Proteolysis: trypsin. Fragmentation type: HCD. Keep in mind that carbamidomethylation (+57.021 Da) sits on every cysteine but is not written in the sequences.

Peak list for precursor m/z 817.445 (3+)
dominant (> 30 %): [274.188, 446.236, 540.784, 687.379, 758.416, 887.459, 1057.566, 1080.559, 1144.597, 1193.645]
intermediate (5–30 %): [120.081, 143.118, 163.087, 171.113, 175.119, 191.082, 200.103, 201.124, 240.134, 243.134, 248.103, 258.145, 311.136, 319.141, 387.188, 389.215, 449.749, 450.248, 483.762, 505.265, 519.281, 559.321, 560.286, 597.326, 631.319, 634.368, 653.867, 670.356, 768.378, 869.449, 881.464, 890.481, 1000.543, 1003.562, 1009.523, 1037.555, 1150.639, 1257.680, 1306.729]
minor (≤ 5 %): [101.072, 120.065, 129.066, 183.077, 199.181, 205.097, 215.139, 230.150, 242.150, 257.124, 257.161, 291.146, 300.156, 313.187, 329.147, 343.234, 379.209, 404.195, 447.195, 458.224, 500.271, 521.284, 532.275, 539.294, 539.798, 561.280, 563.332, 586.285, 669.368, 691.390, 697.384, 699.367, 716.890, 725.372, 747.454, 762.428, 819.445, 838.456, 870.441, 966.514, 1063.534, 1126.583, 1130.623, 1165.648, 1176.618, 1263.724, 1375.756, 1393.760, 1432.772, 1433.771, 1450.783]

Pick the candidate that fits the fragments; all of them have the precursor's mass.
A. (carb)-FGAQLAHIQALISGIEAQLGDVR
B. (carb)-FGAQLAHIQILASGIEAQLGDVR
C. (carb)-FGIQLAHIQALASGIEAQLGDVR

Answer: A

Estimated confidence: 99%
Assignments: y2+ (274.188), y8+ (887.459), b10+ (1080.559), y7+ (758.416), y11+ (1144.597), b10++ (540.784), b11+ (1193.645), y10+ (1057.566), y4+ (446.236), y6+ (687.379), y5+ (559.321), b9+ (1009.523), y1+ (175.119), b11++ (597.326), b9++ (505.265), b2+ (248.103), y9+ (1000.543), a1+ (163.087), b12+ (1306.729), b8+ (881.464), y12+ (1257.680), y3+ (389.215), imm F (120.081), b3+ (319.141), b7+ (768.378), internal-QLAH (450.248), b1+ (191.082), internal-ISG (258.145), internal-SGIE (387.188), b12++ (653.867), internal-GI-CO (143.118), b5+ (560.286), y6-NH3+ (670.356), y8-H2O+ (869.449), internal-GI (171.113), b6+ (631.319), internal-AQ (200.103), internal-IE (243.134), internal-ISG-H2O (240.134), internal-EAQ-H2O (311.136), internal-IS (201.124), b14+ (1450.783), imm Q (101.072), b13++ (697.384), y6-H2O+ (669.368), b4+ (447.195), b14-H2O+ isotope (1433.771), y11-H2O+ (1126.583), b14-H2O++ (716.890), b10-NH3+ (1063.534), internal-AQL (313.187), b11-NH3+ (1176.618), b14-H2O+ (1432.772), internal-GAQ (257.124), internal-EAQ (329.147), internal-HIQ (379.209), y22++ (1130.623), internal-QL (242.150), internal-GIE (300.156), a11+ (1165.648), internal-IE-CO (215.139), b13+ (1393.760), a3+ (291.146), b10-NH3++ (532.275), b13-H2O+ (1375.756), internal-GA (129.066), y2-NH3+ (257.161)